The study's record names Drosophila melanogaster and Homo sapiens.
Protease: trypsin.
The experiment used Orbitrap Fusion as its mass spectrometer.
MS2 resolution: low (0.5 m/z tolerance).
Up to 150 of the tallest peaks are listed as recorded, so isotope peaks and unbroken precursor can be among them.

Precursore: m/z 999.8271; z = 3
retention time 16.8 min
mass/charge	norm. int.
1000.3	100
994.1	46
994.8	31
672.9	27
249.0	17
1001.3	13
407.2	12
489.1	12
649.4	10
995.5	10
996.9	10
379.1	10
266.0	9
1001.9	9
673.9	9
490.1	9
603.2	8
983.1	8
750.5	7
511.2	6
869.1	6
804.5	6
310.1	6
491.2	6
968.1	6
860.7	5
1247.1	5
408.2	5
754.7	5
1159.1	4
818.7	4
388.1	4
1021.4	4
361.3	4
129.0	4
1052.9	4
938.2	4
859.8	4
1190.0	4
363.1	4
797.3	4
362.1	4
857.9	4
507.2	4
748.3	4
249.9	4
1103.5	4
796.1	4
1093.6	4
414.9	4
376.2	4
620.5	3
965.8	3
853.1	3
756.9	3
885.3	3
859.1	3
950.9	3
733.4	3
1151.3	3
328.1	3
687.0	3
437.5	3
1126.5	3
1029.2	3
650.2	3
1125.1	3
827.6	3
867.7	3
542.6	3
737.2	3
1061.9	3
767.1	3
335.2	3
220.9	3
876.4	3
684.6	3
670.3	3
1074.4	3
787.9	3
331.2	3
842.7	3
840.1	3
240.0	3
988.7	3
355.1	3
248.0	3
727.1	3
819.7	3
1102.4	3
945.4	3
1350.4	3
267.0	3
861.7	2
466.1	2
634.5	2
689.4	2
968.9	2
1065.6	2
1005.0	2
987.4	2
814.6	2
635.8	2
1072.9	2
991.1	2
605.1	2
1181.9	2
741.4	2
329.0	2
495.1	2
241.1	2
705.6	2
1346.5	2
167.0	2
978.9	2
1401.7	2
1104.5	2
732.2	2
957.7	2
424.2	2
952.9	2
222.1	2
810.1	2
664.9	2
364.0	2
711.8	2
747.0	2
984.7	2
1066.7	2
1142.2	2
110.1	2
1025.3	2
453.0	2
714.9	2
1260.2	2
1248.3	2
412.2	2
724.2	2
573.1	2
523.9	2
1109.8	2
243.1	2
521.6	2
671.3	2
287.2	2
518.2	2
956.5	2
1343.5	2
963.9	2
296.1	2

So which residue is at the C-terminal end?
K, that is, lysine.

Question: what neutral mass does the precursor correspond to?
The calculation (m/z − 1.00728) × 3 returns 2996.459 Da.

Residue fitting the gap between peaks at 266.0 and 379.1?
A difference of 113.1 is observed; it matches leucine or isoleucine (L/I), residue mass 113.1.

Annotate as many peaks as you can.
129.0 is y(1)-H2O; 249.0 is b(2)-NH3; 266.0 is b(2); 310.1 is y(2); 379.1 is b(3); 407.2 is y(3); 507.2 is b(4); 511.2 is y(9)++; 603.2 is b(5)-NH3; 672.9 is y(12)++; 748.3 is b(6); 876.4 is b(7); 994.1 is prec-H2O+++; 1021.4 is y(9); 1159.1 is b(20)-H2O++; 1190.0 is y(20)++

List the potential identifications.
QHLQLQQQQQQQHPPEPFGGQQPYK
How sure: 99%